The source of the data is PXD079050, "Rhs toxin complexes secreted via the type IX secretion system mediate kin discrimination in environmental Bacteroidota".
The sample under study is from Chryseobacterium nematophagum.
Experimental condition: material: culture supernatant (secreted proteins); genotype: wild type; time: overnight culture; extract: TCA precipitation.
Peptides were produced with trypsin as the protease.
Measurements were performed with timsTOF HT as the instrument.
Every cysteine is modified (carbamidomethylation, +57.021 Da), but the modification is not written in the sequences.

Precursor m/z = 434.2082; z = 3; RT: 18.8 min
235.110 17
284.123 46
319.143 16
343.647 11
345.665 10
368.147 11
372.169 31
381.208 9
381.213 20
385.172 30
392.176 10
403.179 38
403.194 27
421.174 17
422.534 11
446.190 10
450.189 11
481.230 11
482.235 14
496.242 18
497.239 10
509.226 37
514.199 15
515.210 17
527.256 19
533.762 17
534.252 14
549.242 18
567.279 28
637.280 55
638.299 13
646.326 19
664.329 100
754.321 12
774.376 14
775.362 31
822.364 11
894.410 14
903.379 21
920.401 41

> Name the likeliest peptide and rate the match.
{"SFHHQPADFSK": "99%"}

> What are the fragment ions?
235.110 b2 | 284.123 int(PAD) | 319.143 b5++ | 372.169 b3 | 381.213 y3 | 403.194 b7++ | 421.174 int(ADFS) | 481.230 a4 | 496.242 y4 | 509.226 b4 | 533.762 y9++ | 567.279 y5 | 637.280 b5 | 646.326 y6-H2O | 664.329 y6 | 774.376 y7-H2O | 775.362 y7-NH3 | 903.379 b8-NH3 | 920.401 b8

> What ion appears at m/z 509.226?
That's b4 at m/z 509.226, in other words the first 4 residues (SFHH), charge 1+.

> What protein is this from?
T9SS C-terminal target domain-containing protein (D1631_17420, A0A3M7TKX8), residues 178 to 188; the same sequence is also encoded elsewhere (other genes: 1).